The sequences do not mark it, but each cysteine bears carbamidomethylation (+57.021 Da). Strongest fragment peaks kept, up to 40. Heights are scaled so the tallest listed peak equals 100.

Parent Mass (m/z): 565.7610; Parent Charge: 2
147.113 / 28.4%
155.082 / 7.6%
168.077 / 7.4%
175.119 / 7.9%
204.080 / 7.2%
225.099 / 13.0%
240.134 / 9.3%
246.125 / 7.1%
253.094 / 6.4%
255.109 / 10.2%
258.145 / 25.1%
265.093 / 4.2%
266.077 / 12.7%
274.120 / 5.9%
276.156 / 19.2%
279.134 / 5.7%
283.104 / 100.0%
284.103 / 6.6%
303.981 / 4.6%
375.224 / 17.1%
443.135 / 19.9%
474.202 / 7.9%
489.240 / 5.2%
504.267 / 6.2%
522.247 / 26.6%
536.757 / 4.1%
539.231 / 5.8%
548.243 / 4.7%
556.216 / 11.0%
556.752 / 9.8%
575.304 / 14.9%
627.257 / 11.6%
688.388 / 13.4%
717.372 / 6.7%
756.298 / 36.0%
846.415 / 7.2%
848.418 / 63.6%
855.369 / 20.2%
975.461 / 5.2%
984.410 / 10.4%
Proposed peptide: NMFSFEVEK
ID confidence: 90%
Mods: none
Matched intensity: 31%
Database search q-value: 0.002
Species: Bos taurus
Neutral mass: 1129.507 Da
Specificity: one end was not made by the enzyme
Residues whose order the peaks leave open: N1-F5
Labelled peaks: 147.113 = y(1)+, 258.145 = y(2)-H2O+, 276.156 = y(2)+, 375.224 = y(3)+, 504.267 = y(4)+, 556.752 = precursor-H2O++, 627.257 = b(5)+, 756.298 = b(6)+, 855.369 = b(7)+, 984.410 = b(8)+

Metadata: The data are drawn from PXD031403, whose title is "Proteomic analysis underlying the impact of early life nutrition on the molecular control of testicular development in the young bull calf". Species: Bos taurus. The sample: material: testes parenchyma. Proteolysis was carried out with trypsin. MS instrument: Q Exactive | fragmentation: HCD.